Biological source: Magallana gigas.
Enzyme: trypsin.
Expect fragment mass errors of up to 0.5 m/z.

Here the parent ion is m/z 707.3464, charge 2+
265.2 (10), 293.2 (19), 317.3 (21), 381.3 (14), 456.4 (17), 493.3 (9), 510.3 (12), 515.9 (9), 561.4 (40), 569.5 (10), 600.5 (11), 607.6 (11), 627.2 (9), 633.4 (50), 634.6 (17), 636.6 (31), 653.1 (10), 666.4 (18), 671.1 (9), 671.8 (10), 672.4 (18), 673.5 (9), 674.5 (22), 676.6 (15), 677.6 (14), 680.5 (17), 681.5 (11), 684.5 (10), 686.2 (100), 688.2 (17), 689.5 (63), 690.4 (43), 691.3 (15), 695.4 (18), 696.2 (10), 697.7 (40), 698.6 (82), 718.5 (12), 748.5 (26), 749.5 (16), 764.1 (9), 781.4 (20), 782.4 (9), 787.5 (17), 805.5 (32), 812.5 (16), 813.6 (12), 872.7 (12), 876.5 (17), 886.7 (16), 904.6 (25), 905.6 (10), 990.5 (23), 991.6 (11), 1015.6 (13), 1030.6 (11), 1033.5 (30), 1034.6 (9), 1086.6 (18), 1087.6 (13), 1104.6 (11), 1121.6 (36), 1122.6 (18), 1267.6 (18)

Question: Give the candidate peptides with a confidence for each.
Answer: YEMNQDPYLLK
Est. probability: 90%
Lower-ranked matches: none close

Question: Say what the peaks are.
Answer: a2 (265.2), b2 (293.2), y5 2+ (317.3), a4 (510.3), y9 2+ (561.4), y5 (633.4), y5 isotope (634.6), b5 (666.4), precursor-H2O 2+ (698.6), y6 (748.5), y6 isotope (749.5), b6 (781.4), b6 isotope (782.4), y7 (876.5), y8 (990.5), y8 isotope (991.6), y9-NH3 (1104.6), y9 (1121.6), y9 isotope (1122.6), b10 (1267.6)

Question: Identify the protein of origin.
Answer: Transducin beta-like protein 2 (A0A8W8KC37), residues 317 to 327 (not unique: other genes encoding it, 3).

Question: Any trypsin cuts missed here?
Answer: There are none.

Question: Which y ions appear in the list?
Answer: y5, y6, y7, y8 and y9.

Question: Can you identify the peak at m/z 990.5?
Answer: At m/z 990.5 the ion is y8, which denotes the last 8 residues (NQDPYLLK), charge 1+.